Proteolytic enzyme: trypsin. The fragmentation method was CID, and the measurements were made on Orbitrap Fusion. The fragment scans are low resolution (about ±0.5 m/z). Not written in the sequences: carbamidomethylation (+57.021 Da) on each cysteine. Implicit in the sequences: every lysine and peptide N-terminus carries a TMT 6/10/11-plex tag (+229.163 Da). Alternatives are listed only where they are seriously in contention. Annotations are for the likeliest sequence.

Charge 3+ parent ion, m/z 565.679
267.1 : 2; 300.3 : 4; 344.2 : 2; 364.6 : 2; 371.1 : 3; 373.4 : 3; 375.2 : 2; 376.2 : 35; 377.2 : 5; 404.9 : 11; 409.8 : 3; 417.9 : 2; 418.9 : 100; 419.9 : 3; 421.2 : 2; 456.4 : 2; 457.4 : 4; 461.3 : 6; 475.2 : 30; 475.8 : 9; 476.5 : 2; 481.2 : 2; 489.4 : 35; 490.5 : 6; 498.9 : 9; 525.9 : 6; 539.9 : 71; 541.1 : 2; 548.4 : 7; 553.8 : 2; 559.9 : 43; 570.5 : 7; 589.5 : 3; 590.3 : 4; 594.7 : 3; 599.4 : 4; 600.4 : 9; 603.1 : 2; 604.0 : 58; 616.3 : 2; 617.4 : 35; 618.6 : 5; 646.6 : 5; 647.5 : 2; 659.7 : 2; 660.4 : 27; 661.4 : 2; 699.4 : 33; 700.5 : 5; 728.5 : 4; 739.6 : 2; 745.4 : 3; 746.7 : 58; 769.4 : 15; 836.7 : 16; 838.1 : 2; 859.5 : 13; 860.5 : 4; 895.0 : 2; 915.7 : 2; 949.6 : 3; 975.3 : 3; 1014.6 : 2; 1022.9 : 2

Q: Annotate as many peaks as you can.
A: 376.2 [y1 +K], 489.4 [y2 +L], 617.4 [y3 +Q], 746.7 [y4 +E], 859.5 [y5 +L], 498.9 [y6++ +H], 457.4 [b2 +NI], 570.5 [b3 +L], 699.4 [b4 +E], 836.7 [b5 +H], 418.9 [b5++], 949.6 [b6 +L], 475.2 [b6++], 539.9 [b7++ +E], 604.0 [b8++ +Q], 660.4 [b9++ +L], 599.4 [y3-H2O], 600.4 [y3-NH3], 728.5 [y4-H2O], 559.9 [p-H2O+++], 377.2 [y1 isotope], 490.5 [y2 isotope], 618.6 [y3 isotope], 700.5 [b4 isotope], 860.5 [y5 isotope]

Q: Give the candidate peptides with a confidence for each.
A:
- NILEHLEQLK | firm

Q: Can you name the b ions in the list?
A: b2, b3, b4, b5, b6, b7, b8 and b9.